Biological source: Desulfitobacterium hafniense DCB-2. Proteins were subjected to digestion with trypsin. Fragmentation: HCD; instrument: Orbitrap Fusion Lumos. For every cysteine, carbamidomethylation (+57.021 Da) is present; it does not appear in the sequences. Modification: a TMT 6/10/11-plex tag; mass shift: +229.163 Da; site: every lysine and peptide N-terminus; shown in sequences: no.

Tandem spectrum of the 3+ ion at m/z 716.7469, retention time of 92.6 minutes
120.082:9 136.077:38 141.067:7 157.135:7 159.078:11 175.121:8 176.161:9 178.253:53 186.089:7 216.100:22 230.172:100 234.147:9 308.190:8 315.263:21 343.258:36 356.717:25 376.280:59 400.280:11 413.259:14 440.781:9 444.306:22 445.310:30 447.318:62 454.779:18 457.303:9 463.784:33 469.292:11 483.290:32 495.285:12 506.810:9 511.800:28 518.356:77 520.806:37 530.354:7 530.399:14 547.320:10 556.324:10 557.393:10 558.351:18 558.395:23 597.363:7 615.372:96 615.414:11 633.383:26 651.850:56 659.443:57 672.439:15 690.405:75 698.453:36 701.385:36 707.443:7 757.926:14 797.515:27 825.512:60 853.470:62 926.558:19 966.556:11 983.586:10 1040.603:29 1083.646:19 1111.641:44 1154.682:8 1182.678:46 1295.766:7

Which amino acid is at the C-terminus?
Lysine, K.

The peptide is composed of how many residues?
It contains 19 residues.

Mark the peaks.
136.08 imm(Y), 141.07 internal GT-H2O, 159.08 internal GT, 186.09 internal GGA, 216.10 internal GGT, 230.17 whole tag, 315.26 a(1), 343.26 b(1), 376.28 y(1), 400.28 b(2), 447.32 y(2), 457.30 b(3), 518.36 y(3), 530.35 a(4), 558.35 b(4), 597.36 b(5)-H2O, 615.37 b(5), 633.38 y(4), 690.41 y(5), 797.52 a(7), 825.51 b(7), 853.47 y(6), 926.56 b(8), 966.56 y(7), 983.59 b(9), 1040.60 b(10), 1083.65 a(11), 1111.64 b(11), 1154.68 a(12), 1182.68 b(12), 1295.77 b(13)

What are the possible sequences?
IGGTGPLTGGAAIYGN[Deamidated]AAK
Probability: 99%

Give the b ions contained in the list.
b1, b2, b3, b4, b5, b7, b8, b9, b10, b11, b12 and b13.

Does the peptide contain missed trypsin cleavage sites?
Missed sites: 0.